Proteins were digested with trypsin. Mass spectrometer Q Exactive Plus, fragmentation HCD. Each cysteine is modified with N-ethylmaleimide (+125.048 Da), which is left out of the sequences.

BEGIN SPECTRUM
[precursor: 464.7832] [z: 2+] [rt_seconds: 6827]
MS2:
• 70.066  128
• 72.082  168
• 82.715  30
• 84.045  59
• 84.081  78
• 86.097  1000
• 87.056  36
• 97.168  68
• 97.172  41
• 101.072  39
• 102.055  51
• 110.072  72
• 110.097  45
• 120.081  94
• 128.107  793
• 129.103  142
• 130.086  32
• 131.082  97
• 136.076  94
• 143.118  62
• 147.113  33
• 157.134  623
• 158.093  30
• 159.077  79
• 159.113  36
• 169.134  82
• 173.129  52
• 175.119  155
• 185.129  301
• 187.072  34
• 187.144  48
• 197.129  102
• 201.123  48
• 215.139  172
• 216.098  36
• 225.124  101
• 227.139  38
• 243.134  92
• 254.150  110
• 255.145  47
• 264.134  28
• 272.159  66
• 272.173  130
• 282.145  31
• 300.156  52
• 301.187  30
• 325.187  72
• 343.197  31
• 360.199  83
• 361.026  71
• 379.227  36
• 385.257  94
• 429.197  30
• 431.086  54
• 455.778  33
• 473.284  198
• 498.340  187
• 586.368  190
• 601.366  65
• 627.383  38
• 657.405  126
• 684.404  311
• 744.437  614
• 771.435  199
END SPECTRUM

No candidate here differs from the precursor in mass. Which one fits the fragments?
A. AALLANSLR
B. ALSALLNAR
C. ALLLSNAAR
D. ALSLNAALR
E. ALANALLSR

The answer is ALSALLNAR, option B. Matches (b and y ions) = 1 for A, 9 for B, 3 for C, 5 for D and 3 for E.

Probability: 0.99
Matched peaks: 86.097 imm L/I; 87.056 imm N; 131.082 int SA-CO; 157.134 a2; 158.093 y1-NH3; 159.077 int SA; 173.129 int LS-CO; 175.119 y1; 185.129 b2; 201.123 int LS; 254.150 b3-H2O; 272.159 b3; 325.187 b4-H2O; 343.197 b4; 360.199 y3; 455.778 precursor-H2O 2+; 473.284 y4; 586.368 y5; 657.405 y6; 744.437 y7